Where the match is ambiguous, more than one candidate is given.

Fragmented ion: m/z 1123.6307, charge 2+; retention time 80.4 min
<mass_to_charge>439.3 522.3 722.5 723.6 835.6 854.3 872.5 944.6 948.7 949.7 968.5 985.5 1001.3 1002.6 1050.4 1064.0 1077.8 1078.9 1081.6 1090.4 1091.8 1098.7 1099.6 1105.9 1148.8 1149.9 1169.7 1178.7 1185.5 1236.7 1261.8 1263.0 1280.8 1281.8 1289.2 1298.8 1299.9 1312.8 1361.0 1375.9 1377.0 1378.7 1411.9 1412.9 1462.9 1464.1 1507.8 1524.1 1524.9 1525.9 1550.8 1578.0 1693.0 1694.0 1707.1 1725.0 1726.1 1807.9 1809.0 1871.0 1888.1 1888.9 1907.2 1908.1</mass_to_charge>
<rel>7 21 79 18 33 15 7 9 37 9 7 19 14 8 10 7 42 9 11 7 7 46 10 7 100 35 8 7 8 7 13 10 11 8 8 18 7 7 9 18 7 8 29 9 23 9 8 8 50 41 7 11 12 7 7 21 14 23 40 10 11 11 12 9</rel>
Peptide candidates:
1. ILIVDDDSNIAELISLYLVK (prob. 0.99)
Molecular formula: C103H172N22O33; Calculated mass: 2245.2457 Da; Backbone bonds with an ion: 14 of 19; Source protein: Stage 0 sporulation protein A homolog (SAMN02745229_00791, A0A1M5UZ65); Taxon: Butyrivibrio fibrisolvens; Observed mass: 2245.247 Da; Order taken from the database: S15-L16, L18-K20
Peaks accounted for:
1148.8: y10
722.5: y6
1524.9: b14
1098.7: b10
1077.8: y9
1525.9: b14 13C
948.7: y8
1149.9: y10 13C
835.6: y7
1411.9: b13
1807.9: y16
1462.9: y13
1725.0: b16
522.3: y4
985.5: b9
1298.8: b12
723.6: y6 13C
1375.9: y12
1726.1: b16 13C
1261.8: y11
1907.2: y17
1693.0: y15
1578.0: y14
1081.6: b10-NH3
1888.9: b17 13C
1888.1: b17
1263.0: y11 13C
1099.6: b10 13C
1871.0: b17-NH3
1908.1: y17 13C
949.7: y8 13C
1464.1: y13 13C
1412.9: b13 13C
1078.9: y9 13C
1507.8: b14-NH3
1169.7: b11
439.3: b4
968.5: b9-NH3
1707.1: b16-H2O
1694.0: y15 13C
1377.0: y12 13C
1299.9: b12 13C

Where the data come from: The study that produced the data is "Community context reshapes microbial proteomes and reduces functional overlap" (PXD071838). Protease for the digest: trypsin. Fragmentation method: CID. Fragment masses are of low resolution, good to about 0.5 m/z.